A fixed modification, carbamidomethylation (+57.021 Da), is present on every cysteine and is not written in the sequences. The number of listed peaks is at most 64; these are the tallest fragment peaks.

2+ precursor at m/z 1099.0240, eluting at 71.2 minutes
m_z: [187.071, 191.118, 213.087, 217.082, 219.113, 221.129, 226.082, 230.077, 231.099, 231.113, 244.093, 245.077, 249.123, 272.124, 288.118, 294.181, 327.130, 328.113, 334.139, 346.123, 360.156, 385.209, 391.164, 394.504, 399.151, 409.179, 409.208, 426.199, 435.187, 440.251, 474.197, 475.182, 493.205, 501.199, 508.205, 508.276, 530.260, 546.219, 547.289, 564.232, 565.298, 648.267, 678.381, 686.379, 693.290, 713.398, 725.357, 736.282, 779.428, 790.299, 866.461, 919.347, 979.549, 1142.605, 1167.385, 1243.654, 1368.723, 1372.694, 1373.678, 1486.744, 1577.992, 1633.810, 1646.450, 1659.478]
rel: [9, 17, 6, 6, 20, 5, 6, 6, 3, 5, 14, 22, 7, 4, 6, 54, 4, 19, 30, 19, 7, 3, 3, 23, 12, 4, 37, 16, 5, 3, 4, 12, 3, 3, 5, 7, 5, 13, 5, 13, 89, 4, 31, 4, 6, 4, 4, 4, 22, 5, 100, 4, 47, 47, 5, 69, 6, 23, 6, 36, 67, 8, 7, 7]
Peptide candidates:
1. FADETFNETYISTIGVDFK [near certain, 99%]
Mods: none
Theoretical neutral mass: 2196.0263 Da
Intensity explained: 77%
Neutral mass: 2196.033 Da
Assigned peaks: internal-AD at 187.071, a2+ at 191.118, internal-ET-H2O at 213.087, internal-DE-CO at 217.082, b2+ at 219.113, internal-TF-CO at 221.129, internal-NE-H2O at 226.082, internal-ET at 231.099, internal-TF-H2O at 231.113, internal-NE at 244.093, internal-DE at 245.077, internal-TF at 249.123, internal-GVD at 272.124, y2+ at 294.181, internal-DET-H2O at 328.113, b3+ at 334.139, internal-DET at 346.123, internal-IGVD at 385.209, internal-FNE at 391.164, y3+ at 409.208, internal-NETY at 508.205, y4+ at 508.276, b5-H2O+ at 546.219, y5-H2O+ at 547.289, b5+ at 564.232, y5+ at 565.298, y6+ at 678.381, b6-H2O+ at 693.290, y7+ at 779.428, y8+ at 866.461, y9+ at 979.549, y10+ at 1142.605, y11+ at 1243.654, y12+ at 1372.694, y13+ at 1486.744, y14+ at 1633.810

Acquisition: Sample from Schistosoma mansoni. The sample: material: esophageal fragment; time: adult, 45 days after mouse infection. Protease: trypsin.